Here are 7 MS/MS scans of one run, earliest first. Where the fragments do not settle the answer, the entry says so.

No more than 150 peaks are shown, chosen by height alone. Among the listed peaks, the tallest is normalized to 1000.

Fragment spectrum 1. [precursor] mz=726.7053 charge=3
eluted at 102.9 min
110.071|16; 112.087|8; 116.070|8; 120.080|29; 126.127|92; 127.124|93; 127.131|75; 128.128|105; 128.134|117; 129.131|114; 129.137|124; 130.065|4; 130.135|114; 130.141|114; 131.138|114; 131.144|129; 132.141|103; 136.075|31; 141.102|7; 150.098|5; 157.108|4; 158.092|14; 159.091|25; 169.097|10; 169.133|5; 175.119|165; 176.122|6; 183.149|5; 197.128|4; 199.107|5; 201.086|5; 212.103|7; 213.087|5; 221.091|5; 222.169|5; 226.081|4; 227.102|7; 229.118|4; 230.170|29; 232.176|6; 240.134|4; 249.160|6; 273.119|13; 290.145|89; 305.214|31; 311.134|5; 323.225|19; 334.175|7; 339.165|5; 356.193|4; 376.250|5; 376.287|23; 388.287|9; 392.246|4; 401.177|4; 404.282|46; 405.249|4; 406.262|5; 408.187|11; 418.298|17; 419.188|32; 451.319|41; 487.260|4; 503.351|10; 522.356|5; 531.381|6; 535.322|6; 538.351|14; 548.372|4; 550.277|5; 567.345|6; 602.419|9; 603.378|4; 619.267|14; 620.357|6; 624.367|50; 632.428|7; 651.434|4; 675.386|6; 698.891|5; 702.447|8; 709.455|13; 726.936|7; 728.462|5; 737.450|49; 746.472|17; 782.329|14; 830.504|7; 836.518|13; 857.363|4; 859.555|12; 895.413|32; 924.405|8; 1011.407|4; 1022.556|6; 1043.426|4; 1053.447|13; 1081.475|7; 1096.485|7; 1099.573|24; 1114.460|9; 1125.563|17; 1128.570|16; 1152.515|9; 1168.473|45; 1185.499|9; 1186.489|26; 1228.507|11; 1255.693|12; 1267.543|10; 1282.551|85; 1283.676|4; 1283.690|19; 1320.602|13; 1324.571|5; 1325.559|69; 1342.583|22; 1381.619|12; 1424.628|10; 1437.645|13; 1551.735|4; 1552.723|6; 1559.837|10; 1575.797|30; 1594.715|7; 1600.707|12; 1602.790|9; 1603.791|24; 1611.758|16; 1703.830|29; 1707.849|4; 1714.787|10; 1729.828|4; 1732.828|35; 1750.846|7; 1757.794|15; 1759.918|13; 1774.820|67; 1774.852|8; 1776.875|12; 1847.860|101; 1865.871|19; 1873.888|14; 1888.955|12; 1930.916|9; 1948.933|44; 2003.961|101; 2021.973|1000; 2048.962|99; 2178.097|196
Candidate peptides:
1. (tmtpro)-VYGLVPAAGELYAEEDR + a sodium ion in place of a proton (+21.982 Da) (site open) [highly likely]
Protein: Melanotransferrin (Meltf, Q9R0R1)
Fragment matches:
175.119	y1
290.145	y2
419.188	y3
619.267	y5
782.329	y6
895.413	y7
1342.583	y12
1611.758	y15
1774.820	y16
404.282	b1
567.345	b2
624.367	b3
737.450	b4
836.518	b5
1283.690	b10
1559.837	b12
1759.918	b14
1888.955	b15
157.108	y1-H2O
158.092	y1-NH3
273.119	y2-NH3
401.177	y3-H2O
1228.507	y11-NH3
1324.571	y12-H2O
1325.559	y12-NH3
1424.628	y13-NH3
1757.794	y16-NH3
376.287	a1
709.455	a4
1255.693	a10
2178.097	parent
240.134	int. PAA
334.175	int. YGL
112.087	immonium R-NH3
136.075	immonium Y
305.214	intact tag
126.127	reporter
127.124	reporter
127.131	reporter
128.128	reporter
128.134	reporter
129.131	reporter
129.137	reporter
130.135	reporter
130.141	reporter
131.138	reporter
131.144	reporter
132.141	reporter
176.122	y1+i

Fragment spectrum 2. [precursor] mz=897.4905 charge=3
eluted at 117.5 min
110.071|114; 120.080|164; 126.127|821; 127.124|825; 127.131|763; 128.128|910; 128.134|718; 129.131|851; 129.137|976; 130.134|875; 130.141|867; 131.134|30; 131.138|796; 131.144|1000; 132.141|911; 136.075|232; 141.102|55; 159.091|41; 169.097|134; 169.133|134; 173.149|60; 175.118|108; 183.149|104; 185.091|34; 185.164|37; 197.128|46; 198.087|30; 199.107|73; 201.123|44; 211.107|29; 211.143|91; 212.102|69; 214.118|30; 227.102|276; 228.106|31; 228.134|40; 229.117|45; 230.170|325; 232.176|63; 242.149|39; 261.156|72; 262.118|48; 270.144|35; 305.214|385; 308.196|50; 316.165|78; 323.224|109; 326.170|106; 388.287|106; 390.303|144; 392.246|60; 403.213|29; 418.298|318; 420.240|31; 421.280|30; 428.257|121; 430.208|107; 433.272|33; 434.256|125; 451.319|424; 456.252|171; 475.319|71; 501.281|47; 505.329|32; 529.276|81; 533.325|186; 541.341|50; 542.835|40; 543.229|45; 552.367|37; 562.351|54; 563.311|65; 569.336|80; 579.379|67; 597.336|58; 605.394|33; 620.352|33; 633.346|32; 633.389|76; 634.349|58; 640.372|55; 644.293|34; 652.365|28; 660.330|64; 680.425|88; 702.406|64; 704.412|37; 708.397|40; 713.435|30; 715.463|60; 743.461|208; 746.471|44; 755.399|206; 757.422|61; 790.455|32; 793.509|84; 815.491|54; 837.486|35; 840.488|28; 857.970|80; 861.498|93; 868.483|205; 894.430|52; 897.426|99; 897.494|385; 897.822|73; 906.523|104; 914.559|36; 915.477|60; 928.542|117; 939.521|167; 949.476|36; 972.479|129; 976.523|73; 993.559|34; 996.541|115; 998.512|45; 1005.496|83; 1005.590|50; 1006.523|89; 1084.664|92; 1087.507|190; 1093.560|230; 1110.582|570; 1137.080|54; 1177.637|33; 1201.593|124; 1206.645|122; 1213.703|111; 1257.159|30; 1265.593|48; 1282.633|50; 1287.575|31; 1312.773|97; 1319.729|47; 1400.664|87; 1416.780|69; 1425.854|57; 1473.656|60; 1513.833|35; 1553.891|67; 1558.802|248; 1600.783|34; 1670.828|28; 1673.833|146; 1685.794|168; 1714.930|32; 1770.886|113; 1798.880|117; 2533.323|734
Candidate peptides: no peptide assigned

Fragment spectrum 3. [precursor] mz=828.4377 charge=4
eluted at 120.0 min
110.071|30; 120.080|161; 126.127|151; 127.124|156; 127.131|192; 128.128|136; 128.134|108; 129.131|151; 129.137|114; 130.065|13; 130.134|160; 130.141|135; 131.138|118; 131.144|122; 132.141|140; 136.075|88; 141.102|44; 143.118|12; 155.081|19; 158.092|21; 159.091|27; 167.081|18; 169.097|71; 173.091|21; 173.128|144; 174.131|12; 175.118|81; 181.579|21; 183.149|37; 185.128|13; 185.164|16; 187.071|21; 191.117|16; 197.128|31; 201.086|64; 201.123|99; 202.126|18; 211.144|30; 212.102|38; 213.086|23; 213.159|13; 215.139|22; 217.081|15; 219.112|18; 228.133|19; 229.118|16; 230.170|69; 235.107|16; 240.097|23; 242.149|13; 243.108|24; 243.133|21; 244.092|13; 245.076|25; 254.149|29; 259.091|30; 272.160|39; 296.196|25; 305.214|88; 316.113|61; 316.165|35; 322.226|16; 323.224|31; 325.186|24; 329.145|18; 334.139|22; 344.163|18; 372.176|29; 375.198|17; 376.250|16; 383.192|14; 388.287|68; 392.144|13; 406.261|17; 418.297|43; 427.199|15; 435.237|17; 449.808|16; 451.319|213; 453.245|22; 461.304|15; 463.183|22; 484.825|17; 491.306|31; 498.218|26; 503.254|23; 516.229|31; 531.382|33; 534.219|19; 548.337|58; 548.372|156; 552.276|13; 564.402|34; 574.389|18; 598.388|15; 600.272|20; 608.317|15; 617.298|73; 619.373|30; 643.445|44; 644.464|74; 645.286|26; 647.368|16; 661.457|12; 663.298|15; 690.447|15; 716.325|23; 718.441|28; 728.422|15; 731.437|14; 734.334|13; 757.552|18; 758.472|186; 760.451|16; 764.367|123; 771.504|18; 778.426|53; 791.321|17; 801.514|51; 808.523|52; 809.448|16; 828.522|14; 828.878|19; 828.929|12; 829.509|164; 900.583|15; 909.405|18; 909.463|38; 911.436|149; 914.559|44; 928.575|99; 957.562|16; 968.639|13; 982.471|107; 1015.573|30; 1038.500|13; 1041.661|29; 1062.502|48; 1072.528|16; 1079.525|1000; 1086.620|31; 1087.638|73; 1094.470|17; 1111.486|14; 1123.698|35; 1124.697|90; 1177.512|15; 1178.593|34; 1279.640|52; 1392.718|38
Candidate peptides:
1. SLAEDFAEQPIK(tmtpro)DAVITVPAFFNQAER [almost certain]
Explained intensity: 70% | Protein: Hypoxia up-regulated protein 1 (Hyou1, Q9JKR6) | Stretches of unproven order: S1-L2, E4-D5, E8-V15, A25-E26
Fragment matches:
175.118	y1
375.198	y3
503.254	y4
617.298	y5
764.367	y6
911.436	y7
982.471	y8
1079.525	y9
1178.593	y10
1279.640	y11
1392.718	y12
201.123	b2
272.160	b3
516.229	b5
663.298	b6
734.334	b7
158.092	y1-NH3
600.272	y5-NH3
1062.502	y9-NH3
254.149	b3-H2O
383.192	b4-H2O
498.218	b5-H2O
645.286	b6-H2O
716.325	b7-H2O
173.128	a2
141.102	int. PA-CO
169.097	int. PA
173.091	int. AE-CO
183.149	int. PI-CO
185.128	int. LA
185.164	int. VI-CO
187.071	int. DA
191.117	int. FA-CO
197.128	int. VP
201.086	int. AE
211.144	int. PI
213.159	int. VI
215.139	int. IT
217.081	int. ED-CO
219.112	int. FA
243.108	int. NQ
245.076	int. ED
316.113	int. AED
316.165	int. PAF
329.145	int. AEQ
334.139	int. DFA
392.144	int. EDF
463.183	int. AEDF
548.337	int. K(tmtpro)D
619.373	int. K(tmtpro)DA
643.445	int. PIK(tmtpro)
718.441	int. K(tmtpro)DAV
758.472	int. PIK(tmtpro)D
771.504	int. QPIK(tmtpro)
829.509	int. PIK(tmtpro)DA
928.575	int. PIK(tmtpro)DAV
120.080	immonium F
305.214	intact tag
126.127	reporter
127.124	reporter
127.131	reporter
128.128	reporter
128.134	reporter
129.131	reporter
129.137	reporter
130.134	reporter
130.141	reporter
131.138	reporter
131.144	reporter
132.141	reporter
174.131	a2+i
202.126	b2+i

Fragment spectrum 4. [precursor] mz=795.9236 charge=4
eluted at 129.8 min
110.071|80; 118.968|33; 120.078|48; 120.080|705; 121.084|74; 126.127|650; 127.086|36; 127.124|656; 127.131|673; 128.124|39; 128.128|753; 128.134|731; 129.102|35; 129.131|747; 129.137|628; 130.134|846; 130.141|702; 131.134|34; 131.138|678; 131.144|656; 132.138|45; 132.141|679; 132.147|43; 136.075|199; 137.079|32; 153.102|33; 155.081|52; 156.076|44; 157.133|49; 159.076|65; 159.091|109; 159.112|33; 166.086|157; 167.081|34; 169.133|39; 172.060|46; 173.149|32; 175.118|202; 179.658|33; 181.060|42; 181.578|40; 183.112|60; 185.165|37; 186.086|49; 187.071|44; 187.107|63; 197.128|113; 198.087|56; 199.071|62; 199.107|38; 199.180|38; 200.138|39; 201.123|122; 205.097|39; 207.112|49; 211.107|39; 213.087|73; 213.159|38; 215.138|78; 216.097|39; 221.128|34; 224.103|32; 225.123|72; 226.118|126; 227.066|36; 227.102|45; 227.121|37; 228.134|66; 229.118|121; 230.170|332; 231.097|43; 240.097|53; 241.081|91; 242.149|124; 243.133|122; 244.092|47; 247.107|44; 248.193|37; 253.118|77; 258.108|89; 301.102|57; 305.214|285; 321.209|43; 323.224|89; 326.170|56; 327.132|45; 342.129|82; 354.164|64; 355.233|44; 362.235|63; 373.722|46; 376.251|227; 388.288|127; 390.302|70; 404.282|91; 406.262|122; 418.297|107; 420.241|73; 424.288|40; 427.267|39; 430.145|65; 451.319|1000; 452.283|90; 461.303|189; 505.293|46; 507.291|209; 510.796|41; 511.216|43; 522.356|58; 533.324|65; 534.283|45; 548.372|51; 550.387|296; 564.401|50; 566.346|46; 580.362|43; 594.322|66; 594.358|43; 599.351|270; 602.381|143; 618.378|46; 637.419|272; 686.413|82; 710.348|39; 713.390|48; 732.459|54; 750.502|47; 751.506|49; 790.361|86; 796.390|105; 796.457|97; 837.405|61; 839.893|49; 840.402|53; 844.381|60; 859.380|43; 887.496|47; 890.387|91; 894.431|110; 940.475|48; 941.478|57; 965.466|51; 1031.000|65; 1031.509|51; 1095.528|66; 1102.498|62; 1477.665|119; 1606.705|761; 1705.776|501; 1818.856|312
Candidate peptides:
1. (tmtpro)-AMSQDGASQFQEVILQELELSVK(tmtpro) plus a sodium ion in place of a proton (+21.982 Da), site not determined [highly likely]
Protein: UTP--glucose-1-phosphate uridylyltransferase (Ugp2, Q91ZJ5)
Fragment matches:
451.319	y1
550.387	y2
637.419	y3
750.502	y4
376.251	b1
507.291	b2
594.322	b3
837.405	b5
894.431	b6
965.466	b7
1606.705	b12
1705.776	b13
1818.856	b14
198.087	int. GAS-H2O
216.097	int. GAS
244.092	int. DGA
355.233	int. ILQ
120.080	immonium F
305.214	intact tag
126.127	reporter
127.124	reporter
127.131	reporter
128.124	reporter
128.128	reporter
128.134	reporter
129.131	reporter
129.137	reporter
130.134	reporter
130.141	reporter
131.134	reporter
131.138	reporter
131.144	reporter
132.138	reporter
132.141	reporter
132.147	reporter
121.084	immonium F+i

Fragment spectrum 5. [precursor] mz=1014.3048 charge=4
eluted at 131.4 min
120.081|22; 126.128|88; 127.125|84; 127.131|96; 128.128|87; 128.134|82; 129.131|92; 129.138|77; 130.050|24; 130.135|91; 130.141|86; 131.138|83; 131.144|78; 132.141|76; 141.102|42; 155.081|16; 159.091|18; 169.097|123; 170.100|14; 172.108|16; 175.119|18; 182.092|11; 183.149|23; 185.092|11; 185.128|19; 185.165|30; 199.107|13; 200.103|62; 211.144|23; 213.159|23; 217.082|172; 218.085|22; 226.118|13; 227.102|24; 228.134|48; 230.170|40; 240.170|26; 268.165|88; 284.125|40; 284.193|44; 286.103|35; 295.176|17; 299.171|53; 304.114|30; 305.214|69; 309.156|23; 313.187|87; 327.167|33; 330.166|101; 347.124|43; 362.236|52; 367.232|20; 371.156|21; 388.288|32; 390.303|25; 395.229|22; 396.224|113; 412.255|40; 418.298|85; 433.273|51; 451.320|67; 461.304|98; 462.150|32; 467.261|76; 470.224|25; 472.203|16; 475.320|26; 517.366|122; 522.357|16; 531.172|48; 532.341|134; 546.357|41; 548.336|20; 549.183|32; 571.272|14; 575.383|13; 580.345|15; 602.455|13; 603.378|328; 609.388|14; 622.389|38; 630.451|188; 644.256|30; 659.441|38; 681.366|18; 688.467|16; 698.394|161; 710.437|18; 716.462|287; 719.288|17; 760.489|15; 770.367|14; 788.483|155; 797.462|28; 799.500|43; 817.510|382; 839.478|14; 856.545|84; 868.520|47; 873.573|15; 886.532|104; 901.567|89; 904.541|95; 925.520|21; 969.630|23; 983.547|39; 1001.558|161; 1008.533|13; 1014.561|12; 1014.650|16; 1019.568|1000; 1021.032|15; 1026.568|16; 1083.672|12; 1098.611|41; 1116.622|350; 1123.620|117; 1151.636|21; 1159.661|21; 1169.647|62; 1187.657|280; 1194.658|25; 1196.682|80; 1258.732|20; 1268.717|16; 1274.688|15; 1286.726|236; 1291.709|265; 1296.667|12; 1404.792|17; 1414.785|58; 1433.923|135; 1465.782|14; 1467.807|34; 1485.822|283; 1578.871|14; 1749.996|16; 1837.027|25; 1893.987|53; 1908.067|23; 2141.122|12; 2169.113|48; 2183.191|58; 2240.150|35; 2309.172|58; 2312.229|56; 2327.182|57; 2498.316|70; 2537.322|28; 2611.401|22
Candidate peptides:
1. (tmtpro)-LVLPELNSSGELWEFQASPLLLPAPTQVPQLQGR plus a sodium ion in place of a proton (+21.982 Da), site not determined [highly likely]
Protein: Coiled-coil domain-containing protein 22 (Ccdc22, Q9JIG7)
Fragment matches:
175.119	y1
698.394	y6
797.462	y7
925.520	y8
1026.568	y9
1123.620	y10
1194.658	y11
1291.709	y12
1404.792	y13
2312.229	y21
2498.316	y22
2611.401	y23
418.298	b1
517.366	b2
630.451	b3
856.545	b5
969.630	b6
1083.672	b7
1893.987	b14
2169.113	b16
2240.150	b17
2327.182	b18
2537.322	b20
681.366	y6-NH3
1274.688	y12-NH3
2309.172	b18-H2O
390.303	a1
602.455	a3
2141.122	a16
120.081	immonium F
159.091	immonium W
305.214	intact tag
126.128	reporter
127.125	reporter
127.131	reporter
128.128	reporter
128.134	reporter
129.131	reporter
129.138	reporter
130.135	reporter
130.141	reporter
131.138	reporter
131.144	reporter
132.141	reporter

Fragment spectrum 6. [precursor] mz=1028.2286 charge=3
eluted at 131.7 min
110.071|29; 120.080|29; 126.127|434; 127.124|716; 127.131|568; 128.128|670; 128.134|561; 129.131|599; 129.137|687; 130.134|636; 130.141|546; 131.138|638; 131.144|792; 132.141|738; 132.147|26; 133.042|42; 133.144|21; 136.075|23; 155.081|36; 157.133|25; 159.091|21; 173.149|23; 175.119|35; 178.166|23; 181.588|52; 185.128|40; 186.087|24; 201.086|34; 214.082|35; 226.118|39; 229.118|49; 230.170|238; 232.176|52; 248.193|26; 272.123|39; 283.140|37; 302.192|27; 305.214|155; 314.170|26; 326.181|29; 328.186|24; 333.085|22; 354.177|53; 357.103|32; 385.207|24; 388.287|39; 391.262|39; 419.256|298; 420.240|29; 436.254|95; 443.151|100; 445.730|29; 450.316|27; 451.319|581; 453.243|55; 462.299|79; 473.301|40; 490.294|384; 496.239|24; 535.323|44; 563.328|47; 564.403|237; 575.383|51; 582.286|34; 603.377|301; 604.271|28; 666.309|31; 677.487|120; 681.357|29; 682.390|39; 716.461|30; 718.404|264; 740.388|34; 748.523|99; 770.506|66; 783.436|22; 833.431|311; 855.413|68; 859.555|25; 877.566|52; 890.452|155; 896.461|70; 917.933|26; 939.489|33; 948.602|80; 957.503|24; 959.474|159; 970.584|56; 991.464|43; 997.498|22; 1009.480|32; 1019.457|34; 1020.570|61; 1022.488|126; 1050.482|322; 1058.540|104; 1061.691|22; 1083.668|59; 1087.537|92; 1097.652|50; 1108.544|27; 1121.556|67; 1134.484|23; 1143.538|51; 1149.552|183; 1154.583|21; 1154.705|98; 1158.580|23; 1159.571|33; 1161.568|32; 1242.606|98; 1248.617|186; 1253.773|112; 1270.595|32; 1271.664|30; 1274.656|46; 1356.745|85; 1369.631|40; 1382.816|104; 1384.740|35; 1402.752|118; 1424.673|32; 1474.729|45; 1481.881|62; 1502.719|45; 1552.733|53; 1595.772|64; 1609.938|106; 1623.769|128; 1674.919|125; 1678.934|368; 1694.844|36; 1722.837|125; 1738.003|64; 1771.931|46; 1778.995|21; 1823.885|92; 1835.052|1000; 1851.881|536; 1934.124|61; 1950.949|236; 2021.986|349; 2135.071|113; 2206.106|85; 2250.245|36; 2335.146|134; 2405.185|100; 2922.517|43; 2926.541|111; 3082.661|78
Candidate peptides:
1. (tmtpro)-NAIDDGC(cam)VVPGAGAVEVALAEALIK(tmtpro) with a sodium ion in place of a proton (+21.982 Da) (unlocalised) [highly likely]
Protein: T-complex protein 1 subunit zeta (Cct6a, P80317)
Fragment matches:
451.319	y1
564.403	y2
677.487	y3
748.523	y4
877.566	y5
948.602	y6
1061.691	y7
1382.816	y10
1481.881	y11
1609.938	y13
1738.003	y15
1835.052	y16
1934.124	y17
2250.245	y20
419.256	b1
490.294	b2
603.377	b3
718.404	b4
833.431	b5
890.452	b6
1050.482	b7
1149.552	b8
1248.617	b9
1851.881	b16
1950.949	b17
2021.986	b18
2135.071	b19
2206.106	b20
2335.146	b21
859.555	y5-H2O
391.262	a1
462.299	a2
575.383	a3
1022.488	a7
1121.556	a8
1823.885	a16
3082.661	parent
155.081	int. PG
157.133	int. AI-CO
185.128	int. AI
186.087	int. GAG
201.086	int. AE
226.118	int. PGA
229.118	int. ID
272.123	int. AEA
283.140	int. PGAG
314.170	int. LAE
333.085	int. DGC(cam)
354.177	int. PGAGA
385.207	int. ALAE
453.243	int. PGAGAV
133.042	immonium C(cam)
305.214	intact tag
126.127	reporter
127.124	reporter
127.131	reporter
128.128	reporter
128.134	reporter
129.131	reporter
129.137	reporter
130.134	reporter
130.141	reporter
131.138	reporter
131.144	reporter
132.141	reporter
132.147	reporter
133.144	reporter

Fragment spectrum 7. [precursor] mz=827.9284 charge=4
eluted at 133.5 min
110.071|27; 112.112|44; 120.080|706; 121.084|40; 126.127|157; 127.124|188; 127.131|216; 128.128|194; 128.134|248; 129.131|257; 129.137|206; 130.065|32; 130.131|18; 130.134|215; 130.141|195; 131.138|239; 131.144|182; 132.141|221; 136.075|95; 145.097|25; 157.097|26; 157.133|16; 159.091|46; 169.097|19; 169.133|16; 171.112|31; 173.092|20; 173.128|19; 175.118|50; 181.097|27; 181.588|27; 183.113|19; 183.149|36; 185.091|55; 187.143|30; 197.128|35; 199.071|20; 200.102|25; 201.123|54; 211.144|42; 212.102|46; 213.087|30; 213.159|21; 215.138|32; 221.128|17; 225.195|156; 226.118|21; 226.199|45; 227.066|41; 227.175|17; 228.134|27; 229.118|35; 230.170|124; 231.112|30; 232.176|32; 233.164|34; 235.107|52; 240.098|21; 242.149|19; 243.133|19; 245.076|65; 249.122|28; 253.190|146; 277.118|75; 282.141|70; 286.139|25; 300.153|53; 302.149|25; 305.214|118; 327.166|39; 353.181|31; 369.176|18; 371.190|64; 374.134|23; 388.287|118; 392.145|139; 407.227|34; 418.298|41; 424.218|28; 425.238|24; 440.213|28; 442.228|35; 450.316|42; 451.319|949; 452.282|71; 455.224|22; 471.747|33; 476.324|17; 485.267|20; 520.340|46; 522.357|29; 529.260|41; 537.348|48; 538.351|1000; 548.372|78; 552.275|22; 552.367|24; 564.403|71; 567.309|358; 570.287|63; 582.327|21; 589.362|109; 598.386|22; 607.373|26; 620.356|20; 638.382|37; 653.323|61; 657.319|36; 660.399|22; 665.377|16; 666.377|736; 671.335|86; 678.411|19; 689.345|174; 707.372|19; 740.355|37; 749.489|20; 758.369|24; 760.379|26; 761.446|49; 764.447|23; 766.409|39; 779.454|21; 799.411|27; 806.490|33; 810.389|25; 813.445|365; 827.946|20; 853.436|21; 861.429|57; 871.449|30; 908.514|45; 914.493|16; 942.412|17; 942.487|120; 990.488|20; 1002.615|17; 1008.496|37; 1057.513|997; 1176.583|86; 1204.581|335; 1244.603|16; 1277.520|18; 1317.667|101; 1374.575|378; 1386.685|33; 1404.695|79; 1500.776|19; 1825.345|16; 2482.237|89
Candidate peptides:
1. (tmtpro)-FDVFEDFISPTTAAQTLLFTAC(triox)SK(tmtpro) [highly likely]
Explained intensity: 74% | Protein: Importin-7 (Ipo7, Q9EPL8) | Stretches of unproven order: P10-L18
Fragment matches:
451.319	y1
538.351	y2
689.345	y3
760.379	y4
861.429	y5
1008.496	y6
452.282	b1
567.309	b2
666.377	b3
813.445	b4
942.487	b5
1057.513	b6
1204.581	b7
1317.667	b8
1404.695	b9
520.340	y2-H2O
671.335	y3-H2O
990.488	y6-H2O
1386.685	b9-H2O
638.382	a3
914.493	a5
1176.583	a7
145.097	int. TA-CO
157.097	int. SP-CO
173.092	int. TA
173.128	int. IS-CO
183.113	int. IS-H2O
185.091	int. SP
187.143	int. TL-CO
197.128	int. TL-H2O
200.102	int. AQ
201.123	int. IS
215.138	int. TL
221.128	int. FT-CO
227.066	int. ED-H2O
227.175	int. LL
231.112	int. FT-H2O
245.076	int. ED
249.122	int. FT
277.118	int. FE
286.139	int. SPT
300.153	int. PTT
371.190	int. PTTA
374.134	int. FED-H2O
392.145	int. FED
442.228	int. PTTAA
570.287	int. PTTAAQ
120.080	immonium F
305.214	intact tag
126.127	reporter
127.124	reporter
127.131	reporter
128.128	reporter
128.134	reporter
129.131	reporter
129.137	reporter
130.131	reporter
130.134	reporter
130.141	reporter
131.138	reporter
131.144	reporter
132.141	reporter
121.084	immonium F+i

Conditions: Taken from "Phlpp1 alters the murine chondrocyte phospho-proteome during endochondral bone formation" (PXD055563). Organism: Mus musculus. Sample conditions: material: chondrocytes; extract: total protein (unenriched); fraction: 03. The sample was digested using trypsin. The experiment used Orbitrap Fusion Lumos as its mass spectrometer.